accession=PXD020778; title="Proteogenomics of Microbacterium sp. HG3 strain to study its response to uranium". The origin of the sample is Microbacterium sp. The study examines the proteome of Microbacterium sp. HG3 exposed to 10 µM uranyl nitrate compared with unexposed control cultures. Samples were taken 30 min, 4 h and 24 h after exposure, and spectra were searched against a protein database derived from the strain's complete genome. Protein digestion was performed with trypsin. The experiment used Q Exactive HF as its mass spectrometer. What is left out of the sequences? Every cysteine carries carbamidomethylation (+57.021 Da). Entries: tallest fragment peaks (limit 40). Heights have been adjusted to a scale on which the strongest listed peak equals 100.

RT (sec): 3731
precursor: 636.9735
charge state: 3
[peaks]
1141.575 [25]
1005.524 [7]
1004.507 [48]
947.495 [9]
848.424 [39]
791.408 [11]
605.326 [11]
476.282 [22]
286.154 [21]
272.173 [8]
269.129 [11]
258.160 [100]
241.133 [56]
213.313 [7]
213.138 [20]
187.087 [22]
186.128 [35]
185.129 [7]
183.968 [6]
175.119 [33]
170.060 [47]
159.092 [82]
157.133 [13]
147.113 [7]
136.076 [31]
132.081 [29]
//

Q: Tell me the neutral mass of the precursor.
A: From (m/z − 1.00728) × 3 we get 1907.899 Da.

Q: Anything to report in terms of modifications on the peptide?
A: Yes. Modification list: oxidation on M6.

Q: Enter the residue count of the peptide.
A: 16 residues long.

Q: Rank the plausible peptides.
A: WVYTAM(ox)HGVGWETLSR
Certainty: very strong
Other candidates: n/a

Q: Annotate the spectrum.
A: y1 at 175.119 | y4 at 476.282 | y5 at 605.326 | y6 at 791.408 | y7 at 848.424 | y8 at 947.495 | y9 at 1004.507 | y10 at 1141.575 | b2 at 286.154 | a2 at 258.160 | immonium Y at 136.076 | immonium W at 159.092

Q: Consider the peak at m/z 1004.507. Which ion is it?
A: m/z 1004.507 is y9: the last 9 residues (GVGWETLSR), charge 1+.

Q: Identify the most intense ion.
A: What appears at m/z 258.160 is a2, namely the first 2 residues (WV), charge 1+, minus CO.